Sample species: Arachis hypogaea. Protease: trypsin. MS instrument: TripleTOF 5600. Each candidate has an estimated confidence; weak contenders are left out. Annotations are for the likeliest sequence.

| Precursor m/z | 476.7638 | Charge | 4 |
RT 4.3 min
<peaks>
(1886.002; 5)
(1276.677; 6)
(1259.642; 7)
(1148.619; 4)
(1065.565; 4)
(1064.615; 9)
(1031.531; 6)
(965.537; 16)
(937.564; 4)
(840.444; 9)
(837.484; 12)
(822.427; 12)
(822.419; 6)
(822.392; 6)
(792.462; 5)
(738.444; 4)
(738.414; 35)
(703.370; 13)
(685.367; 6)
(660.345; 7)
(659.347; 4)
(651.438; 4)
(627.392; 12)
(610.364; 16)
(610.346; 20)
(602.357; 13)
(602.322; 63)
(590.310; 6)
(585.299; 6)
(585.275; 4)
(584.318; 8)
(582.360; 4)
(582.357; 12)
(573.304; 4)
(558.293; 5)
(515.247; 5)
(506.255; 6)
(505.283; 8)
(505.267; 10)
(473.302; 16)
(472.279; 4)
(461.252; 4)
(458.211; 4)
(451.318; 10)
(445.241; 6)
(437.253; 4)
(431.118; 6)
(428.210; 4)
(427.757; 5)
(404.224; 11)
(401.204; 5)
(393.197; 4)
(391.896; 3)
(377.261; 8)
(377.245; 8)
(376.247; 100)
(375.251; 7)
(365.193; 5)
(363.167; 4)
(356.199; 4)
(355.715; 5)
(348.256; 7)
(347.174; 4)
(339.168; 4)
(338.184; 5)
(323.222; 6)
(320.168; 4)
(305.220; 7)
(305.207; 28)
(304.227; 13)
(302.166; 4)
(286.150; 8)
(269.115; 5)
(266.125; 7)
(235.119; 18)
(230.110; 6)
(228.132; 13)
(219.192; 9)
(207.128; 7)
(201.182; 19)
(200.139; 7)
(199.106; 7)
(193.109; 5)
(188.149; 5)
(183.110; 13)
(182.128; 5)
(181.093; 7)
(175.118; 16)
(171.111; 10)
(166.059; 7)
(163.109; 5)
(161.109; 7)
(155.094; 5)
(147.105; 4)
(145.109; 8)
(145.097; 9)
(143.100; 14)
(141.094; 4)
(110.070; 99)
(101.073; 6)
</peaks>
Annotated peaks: 175.12 = y1, 404.22 = y3, 505.27 = y4, 602.32 = y5, 703.37 = y6, 840.44 = y7, 376.25 = b1, 473.30 = b2, 610.36 = b3, 738.41 = b4, 837.48 = b5, 965.54 = b6, 1064.62 = b7, 286.15 = y2-NH3, 584.32 = y5-H2O, 585.30 = y5-NH3, 685.37 = y6-H2O, 822.42 = y7-H2O, 461.25 = y8-H2O²⁺, 1148.62 = y10-H2O, 1276.68 = y11-H2O, 348.26 = a1, 582.36 = a3, 171.11 = internal TP-CO, 199.11 = internal TP, 200.14 = internal QV-CO, 228.13 = internal QV, 230.11 = internal TQ, 235.12 = internal PH, 266.13 = internal HQ, 320.17 = internal VHT-H2O, 338.18 = internal VHT, 365.19 = internal HQV, 401.20 = internal TPTT, 428.21 = internal PTTQ, 110.07 = imm(H)
Top hit: (itraq8)-APHQVQVHTPTTQR, probability 0.99
Mods: an iTRAQ 8-plex tag on the N-terminus
Chemical formula: C75[13C]7H134N27[15N]O24
Calculated mass: 1903.0331 Da
Error: -3.7 ppm
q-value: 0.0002
Neutral mass: 1903.026 Da
Order not shown by the fragments: T12-Q13